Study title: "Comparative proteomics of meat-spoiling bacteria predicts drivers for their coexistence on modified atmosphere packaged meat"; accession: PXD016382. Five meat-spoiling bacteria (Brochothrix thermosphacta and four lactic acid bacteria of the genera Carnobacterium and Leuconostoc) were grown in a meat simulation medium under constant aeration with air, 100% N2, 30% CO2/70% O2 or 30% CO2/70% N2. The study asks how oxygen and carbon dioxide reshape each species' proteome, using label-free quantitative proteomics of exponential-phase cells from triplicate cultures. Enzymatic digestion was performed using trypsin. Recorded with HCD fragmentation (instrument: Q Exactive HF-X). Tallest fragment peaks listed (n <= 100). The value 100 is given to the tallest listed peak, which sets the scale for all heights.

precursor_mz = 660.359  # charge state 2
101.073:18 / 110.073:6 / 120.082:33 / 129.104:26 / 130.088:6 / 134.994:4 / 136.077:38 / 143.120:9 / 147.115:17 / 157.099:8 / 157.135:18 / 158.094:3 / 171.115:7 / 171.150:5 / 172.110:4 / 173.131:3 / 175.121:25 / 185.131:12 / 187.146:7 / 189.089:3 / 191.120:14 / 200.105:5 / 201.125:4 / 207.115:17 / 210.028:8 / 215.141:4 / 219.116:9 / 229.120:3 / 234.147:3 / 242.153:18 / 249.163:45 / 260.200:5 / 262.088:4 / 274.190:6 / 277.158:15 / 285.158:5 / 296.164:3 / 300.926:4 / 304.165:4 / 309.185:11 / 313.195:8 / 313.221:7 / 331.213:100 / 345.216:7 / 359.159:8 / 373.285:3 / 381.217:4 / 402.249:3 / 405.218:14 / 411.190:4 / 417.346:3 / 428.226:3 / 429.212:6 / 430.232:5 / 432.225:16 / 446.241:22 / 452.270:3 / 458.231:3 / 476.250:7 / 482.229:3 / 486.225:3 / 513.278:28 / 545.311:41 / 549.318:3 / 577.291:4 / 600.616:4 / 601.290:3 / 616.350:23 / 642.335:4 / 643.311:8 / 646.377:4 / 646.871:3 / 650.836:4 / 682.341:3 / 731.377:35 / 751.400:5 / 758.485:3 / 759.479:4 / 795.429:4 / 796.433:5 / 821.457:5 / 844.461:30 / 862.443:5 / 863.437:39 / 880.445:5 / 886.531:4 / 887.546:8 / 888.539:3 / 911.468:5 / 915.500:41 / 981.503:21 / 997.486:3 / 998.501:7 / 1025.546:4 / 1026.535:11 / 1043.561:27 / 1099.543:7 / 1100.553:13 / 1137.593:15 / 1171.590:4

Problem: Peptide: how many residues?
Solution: It has 11 residues.

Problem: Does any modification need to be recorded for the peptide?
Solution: No modifications to list.

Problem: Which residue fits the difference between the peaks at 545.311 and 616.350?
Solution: gap=71.039; residue=alanine (A); residue mass=71.037

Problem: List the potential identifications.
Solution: YLQALDAIQER
Assignment confidence: very strong, 99%

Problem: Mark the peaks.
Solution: imm Q = 101.073; imm Y = 136.077; y1-NH3 = 158.094; y1 = 175.121; a2 = 249.163; b2 = 277.158; y2 = 304.165; b3 = 405.218; y3 = 432.225; y9-H2O^2+ = 513.278; y4 = 545.311; y5 = 616.350; y6 = 731.377; y7 = 844.461; y8 = 915.500; y9-H2O = 1025.546; y9-NH3 = 1026.535; y9 = 1043.561

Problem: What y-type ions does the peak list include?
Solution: y1, y2, y3, y4, y5, y6, y7, y8 and y9.

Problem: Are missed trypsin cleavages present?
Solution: The peptide contains none.